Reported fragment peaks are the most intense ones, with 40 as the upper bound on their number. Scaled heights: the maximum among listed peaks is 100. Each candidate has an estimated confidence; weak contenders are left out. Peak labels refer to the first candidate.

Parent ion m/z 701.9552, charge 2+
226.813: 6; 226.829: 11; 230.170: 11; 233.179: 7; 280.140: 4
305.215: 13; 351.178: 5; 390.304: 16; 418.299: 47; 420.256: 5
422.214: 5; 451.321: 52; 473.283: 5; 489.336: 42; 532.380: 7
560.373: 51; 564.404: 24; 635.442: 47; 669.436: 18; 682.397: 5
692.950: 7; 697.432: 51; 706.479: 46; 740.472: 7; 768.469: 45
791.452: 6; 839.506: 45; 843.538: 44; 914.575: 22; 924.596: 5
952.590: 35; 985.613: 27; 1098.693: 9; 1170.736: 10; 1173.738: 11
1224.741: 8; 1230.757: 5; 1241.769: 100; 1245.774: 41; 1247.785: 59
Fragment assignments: y1+ = 451.321; y2+ = 564.404; y3+ = 635.442; y4+ = 706.479; y5+ = 843.538; y6+ = 914.575; y7+ = 985.613; b1+ = 418.299; b2+ = 489.336; b3+ = 560.373; b4+ = 697.432; b5+ = 768.469; b6+ = 839.506; b6++ = 420.256; b7+ = 952.590; a1+ = 390.304; a3+ = 532.380; a4+ = 669.436; a5+ = 740.472; a7+ = 924.596; p-H2O++ = 692.950; int AAH = 280.140; int AAHA = 351.178; whole tag = 305.215
Candidate peptides:
* [TMTpro]-LAAHAAIK[TMTpro]: very strong
Modifications: a TMTpro tag on the N-terminus and a TMTpro tag on K8
Monoisotopic mass: 1401.8953 Da
Precursor mass error: +0.4 ppm
Share of listed intensity explained: 69%
Bonds covered: 7 of 7
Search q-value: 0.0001
Measured neutral mass: 1401.896 Da
Residues the ladder does not order: none

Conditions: enzyme=trypsin. Measured on Orbitrap Fusion Lumos.